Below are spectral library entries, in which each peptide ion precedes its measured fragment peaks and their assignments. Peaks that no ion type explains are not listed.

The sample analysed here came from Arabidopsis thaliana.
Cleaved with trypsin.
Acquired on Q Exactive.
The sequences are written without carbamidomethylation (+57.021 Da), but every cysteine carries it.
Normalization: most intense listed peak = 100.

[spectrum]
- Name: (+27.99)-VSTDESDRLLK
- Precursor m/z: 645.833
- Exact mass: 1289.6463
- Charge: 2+
- 450.692 (8) (b8-H2O++)
- 488.261 (12) (y8++)
- 529.383 (18) (y4)
- 538.784 (28) (y9++)
- 563.778 (4) (b10-H2O++)
- 573.291 (4) (y10-H2O++)
- 582.301 (24) (y10++)
- 636.825 (37) (precursor-H2O++)
- 731.444 (52) (y6)
- 842.471 (15) (y7-H2O)
- 860.489 (51) (y7)
- 918.381 (34) (b8)
- 957.497 (17) (y8-H2O)
- 975.512 (100) (y8)
- 1003.470 (18) (a9)
- 1013.446 (4) (b9-H2O)
- 1031.465 (50) (b9)
- 1058.548 (9) (y9-H2O)
- 1076.560 (46) (y9)
- 1116.553 (28) (a10)
- 1126.539 (5) (b10-H2O)
- 1144.550 (65) (b10)
How sure: 85%

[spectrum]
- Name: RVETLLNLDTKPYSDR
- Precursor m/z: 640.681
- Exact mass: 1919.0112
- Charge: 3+
- 486.265 (6) (b4)
- 540.243 (6) (y4)
- 599.356 (23) (b5)
- 620.268 (6) (y5-NH3)
- 634.681 (14) (precursor-H2O+++)
- 637.297 (100) (y5)
- 712.440 (21) (b6)
- 765.390 (10) (y6)
- 826.481 (35) (b7)
- 866.435 (16) (y7)
- 911.567 (8) (a8)
- 939.566 (11) (b8)
- 981.465 (23) (y8)
- 1054.595 (51) (b9)
- 1155.642 (21) (b10)
How sure: 99%

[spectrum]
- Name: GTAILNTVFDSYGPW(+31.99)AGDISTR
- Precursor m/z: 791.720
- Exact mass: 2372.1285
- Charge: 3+
- 343.198 (8) (b4)
- 476.288 (17) (y4)
- 517.748 (35) (y9++)
- 546.264 (13) (y10++)
- 559.219 (4) (int PW(+31.99)AGD)
- 591.313 (5) (y5)
- 648.335 (36) (y6)
- 653.364 (4) (b7-H2O)
- 719.371 (34) (y7)
- 753.423 (5) (b8-NH3)
- 920.420 (14) (y8-NH3)
- 937.445 (12) (y8)
- 1034.490 (60) (y9)
- 1091.515 (100) (y10)
- 1254.573 (14) (y11)
- 1341.611 (15) (y12)
- 1603.714 (29) (y14)
How sure: 90%